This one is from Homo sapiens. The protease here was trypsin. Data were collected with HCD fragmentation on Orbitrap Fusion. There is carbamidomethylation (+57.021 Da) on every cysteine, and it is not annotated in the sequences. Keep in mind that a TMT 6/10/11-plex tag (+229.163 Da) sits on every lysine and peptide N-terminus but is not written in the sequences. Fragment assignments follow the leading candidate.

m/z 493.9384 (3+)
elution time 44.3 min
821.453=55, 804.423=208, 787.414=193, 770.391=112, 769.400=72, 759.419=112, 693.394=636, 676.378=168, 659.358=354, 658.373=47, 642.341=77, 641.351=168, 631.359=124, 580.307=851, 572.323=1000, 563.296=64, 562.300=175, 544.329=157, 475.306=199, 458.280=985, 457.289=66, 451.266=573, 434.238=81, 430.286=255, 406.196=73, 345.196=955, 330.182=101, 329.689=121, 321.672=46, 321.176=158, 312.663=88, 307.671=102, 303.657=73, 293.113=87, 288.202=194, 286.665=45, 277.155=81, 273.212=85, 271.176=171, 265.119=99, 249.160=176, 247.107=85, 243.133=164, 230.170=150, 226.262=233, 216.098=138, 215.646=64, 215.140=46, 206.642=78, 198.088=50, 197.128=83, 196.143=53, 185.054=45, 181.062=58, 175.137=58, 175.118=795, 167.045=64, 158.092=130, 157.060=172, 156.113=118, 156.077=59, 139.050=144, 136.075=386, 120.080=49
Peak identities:
| m/z | ion |
|---|---|
| 175.118 | y1 +R |
| 288.202 | y2 +L |
| 451.266 | y3 +Y |
| 580.307 | y4 +E |
| 693.394 | y5 +L |
| 821.453 | y6 +Q |
| 345.196 | b1 +D |
| 458.280 | b2 +L |
| 572.323 | b3 +N |
| 659.358 | b4 +S |
| 787.414 | b5 +Q |
| 158.092 | y1-NH3 |
| 271.176 | y2-NH3 |
| 434.238 | y3-NH3 |
| 562.300 | y4-H2O |
| 804.423 | y6-NH3 |
| 641.351 | b4-H2O |
| 769.400 | b5-H2O |
| 770.391 | b5-NH3 |
| 430.286 | a2 |
| 544.329 | a3 |
| 631.359 | a4 |
| 759.419 | a5 |
| 198.088 | int(SQ-H2O) |
| 215.140 | int(LE-CO) |
| 216.098 | int(SQ) |
| 243.133 | int(LE) |
| 249.160 | int(YL-CO) |
| 265.119 | int(EY-CO) |
| 277.155 | int(YL) |
| 293.113 | int(EY) |
| 406.196 | int(LEY) |
| 136.075 | imm. Y |
| 230.170 | intact tag |
Suggested sequence: DLNSQLEYLR (secure)
Modified residues: only the fixed ones; Calculated mass: 1478.7932 Da; Error: +0.1 ppm; Intensity explained: 78%; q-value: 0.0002; Protein: Structural maintenance of chromosomes flexible hinge domain-containing protein 1 (SMCHD1, A6NHR9); Location: 1925-1934; Neutral mass: 1478.793 Da; Residues the ladder does not order: none